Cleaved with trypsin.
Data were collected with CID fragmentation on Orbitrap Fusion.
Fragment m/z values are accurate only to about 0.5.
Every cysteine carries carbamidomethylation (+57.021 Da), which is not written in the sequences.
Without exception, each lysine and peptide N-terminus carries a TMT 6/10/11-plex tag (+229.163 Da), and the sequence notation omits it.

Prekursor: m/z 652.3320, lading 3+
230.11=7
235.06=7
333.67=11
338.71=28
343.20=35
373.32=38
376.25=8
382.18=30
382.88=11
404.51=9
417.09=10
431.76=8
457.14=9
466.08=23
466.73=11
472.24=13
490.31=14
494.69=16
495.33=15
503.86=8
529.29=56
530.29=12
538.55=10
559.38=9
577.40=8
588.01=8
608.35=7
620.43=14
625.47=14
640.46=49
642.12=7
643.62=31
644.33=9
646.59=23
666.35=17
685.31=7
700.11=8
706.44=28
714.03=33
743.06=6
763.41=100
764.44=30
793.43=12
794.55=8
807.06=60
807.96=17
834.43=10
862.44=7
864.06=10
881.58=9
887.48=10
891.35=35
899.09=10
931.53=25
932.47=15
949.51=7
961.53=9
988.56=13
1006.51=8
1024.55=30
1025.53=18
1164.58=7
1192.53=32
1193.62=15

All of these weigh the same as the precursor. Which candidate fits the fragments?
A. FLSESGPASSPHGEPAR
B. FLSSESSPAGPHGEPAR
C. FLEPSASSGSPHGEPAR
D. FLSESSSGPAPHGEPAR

Pick D, FLSESSSGPAPHGEPAR. Matched b and y ion counts: 16 for A, 18 for B, 14 for C and 23 for D.

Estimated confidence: firm
Marked peaks:
343.20,y3
472.24,y4
529.29,y5
666.35,y6
333.67,y6^2
763.41,y7
382.18,y7^2
834.43,y8
931.53,y9
466.73,y9^2
988.56,y10
494.69,y10^2
538.55,y11^2
625.47,y13^2
490.31,b2
577.40,b3
706.44,b4
793.43,b5
1024.55,b8
1192.53,b10
714.03,b12^2
807.06,b14^2
891.35,b16^2
559.38,b3-H2O
862.44,b6-H2O
949.51,b7-H2O
1006.51,b8-H2O
503.86,b8-H2O^2
588.01,b10-H2O^2
1164.58,a10
646.59,precursor-H2O^3
530.29,y5+i
764.44,y7+i
794.55,b5+i
932.47,y9+i
1025.53,b8+i
1193.62,b10+i